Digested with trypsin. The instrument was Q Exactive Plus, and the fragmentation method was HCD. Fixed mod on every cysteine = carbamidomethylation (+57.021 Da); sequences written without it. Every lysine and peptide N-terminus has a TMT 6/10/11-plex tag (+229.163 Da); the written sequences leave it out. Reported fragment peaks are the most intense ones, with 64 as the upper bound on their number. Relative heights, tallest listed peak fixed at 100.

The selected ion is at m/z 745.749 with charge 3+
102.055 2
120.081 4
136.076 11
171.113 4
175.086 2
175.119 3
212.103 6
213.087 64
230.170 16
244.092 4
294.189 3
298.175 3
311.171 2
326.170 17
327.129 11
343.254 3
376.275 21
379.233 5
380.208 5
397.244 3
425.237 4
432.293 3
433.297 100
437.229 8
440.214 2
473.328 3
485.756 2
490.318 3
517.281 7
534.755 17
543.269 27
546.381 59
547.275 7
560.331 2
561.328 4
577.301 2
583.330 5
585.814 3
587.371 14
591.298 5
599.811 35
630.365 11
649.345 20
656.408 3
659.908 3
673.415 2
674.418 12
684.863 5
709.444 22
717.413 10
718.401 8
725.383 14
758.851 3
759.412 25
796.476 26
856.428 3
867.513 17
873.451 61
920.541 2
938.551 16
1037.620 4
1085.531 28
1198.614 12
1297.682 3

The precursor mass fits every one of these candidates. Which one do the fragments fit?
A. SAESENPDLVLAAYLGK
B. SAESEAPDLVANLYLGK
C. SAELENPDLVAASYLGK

C. b and y ions matched: 5 for A, 5 for B and 15 for C.

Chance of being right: 99%
Assigned peaks: 376.275 y1 +K, 433.297 y2 +G, 546.381 y3 +L, 709.444 y4 +Y, 796.476 y5 +S, 867.513 y6 +A, 938.551 y7 +A, 1037.620 y8 +V, 517.281 b3 +SAE, 630.365 b4 +L, 759.412 b5 +E, 873.451 b6 +N, 1085.531 b8 +PD, 1198.614 b9 +L, 1297.682 b10 +V, 920.541 y7-H2O, 856.428 b6-NH3, 171.113 int(VA), 212.103 int(NP), 213.087 int(PD), 244.092 int(EN), 326.170 int(PDL), 327.129 int(NPD), 425.237 int(PDLV), 440.214 int(NPDL), 102.055 E immonium, 136.076 Y immonium, 230.170 whole tag